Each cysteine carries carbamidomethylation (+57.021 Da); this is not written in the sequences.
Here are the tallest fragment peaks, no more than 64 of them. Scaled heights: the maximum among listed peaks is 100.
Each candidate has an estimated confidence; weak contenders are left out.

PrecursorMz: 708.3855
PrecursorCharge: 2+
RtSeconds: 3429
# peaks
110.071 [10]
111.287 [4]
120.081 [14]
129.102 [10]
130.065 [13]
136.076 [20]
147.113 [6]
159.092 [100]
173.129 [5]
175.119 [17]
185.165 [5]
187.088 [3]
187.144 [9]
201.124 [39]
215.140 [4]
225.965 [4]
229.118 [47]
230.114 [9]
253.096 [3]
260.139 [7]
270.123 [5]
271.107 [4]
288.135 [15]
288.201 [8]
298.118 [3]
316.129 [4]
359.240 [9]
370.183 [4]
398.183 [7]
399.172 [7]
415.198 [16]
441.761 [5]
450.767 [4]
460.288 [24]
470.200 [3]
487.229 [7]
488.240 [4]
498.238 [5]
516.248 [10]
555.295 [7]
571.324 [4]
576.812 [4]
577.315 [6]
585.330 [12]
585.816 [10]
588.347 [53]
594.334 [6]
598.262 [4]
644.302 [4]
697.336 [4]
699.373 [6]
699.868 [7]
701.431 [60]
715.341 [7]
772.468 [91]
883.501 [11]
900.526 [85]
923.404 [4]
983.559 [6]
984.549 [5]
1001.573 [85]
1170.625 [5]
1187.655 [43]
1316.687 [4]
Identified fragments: 175.119 = y1 +R; 288.201 = y2 +L; 359.240 = y3 +A; 460.288 = y4 +T; 588.347 = y5 +Q; 701.431 = y6 +I; 772.468 = y7 +A; 900.526 = y8 +Q; 450.767 = y8 2+; 1001.573 = y9 +T; 1187.655 = y10 +W; 594.334 = y10 2+; 1316.687 = y11 +E; 229.118 = b2 +VE; 415.198 = b3 +W; 516.248 = b4 +T; 644.302 = b5 +Q; 715.341 = b6 +A; 571.324 = y5-NH3; 883.501 = y8-NH3; 441.761 = y8-H2O 2+; 983.559 = y9-H2O; 984.549 = y9-NH3; 1170.625 = y10-NH3; 585.330 = y10-H2O 2+; 585.816 = y10-NH3 2+; 498.238 = b4-H2O; 697.336 = b6-H2O; 201.124 = a2; 699.868 = parent-NH3 2+; 230.114 = int TQ; 260.139 = int WT-CO; 270.123 = int WT-H2O; 288.135 = int WT; 298.118 = int EW-H2O; 316.129 = int EW; 487.229 = int WTQA; 159.092 = immonium W
Interpretation: VEWTQAIQTALR (confidence 99%)
Modified residues: none; Elemental formula: C63H102N18O19; Precursor mass error: -0.3 ppm; Matched intensity: 83%; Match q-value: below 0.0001; Precursor neutral mass: 1414.756 Da; Order not shown by the fragments: none

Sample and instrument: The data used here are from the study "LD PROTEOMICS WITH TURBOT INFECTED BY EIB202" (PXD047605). Species: Scophthalmus maximus. Sample conditions: material: liver lipid droplets; time: 48 hours post-injection; treatment: PBS injection (control). Enzymatic digestion was performed using trypsin. Note that the data were acquired on Q Exactive HF with HCD fragmentation.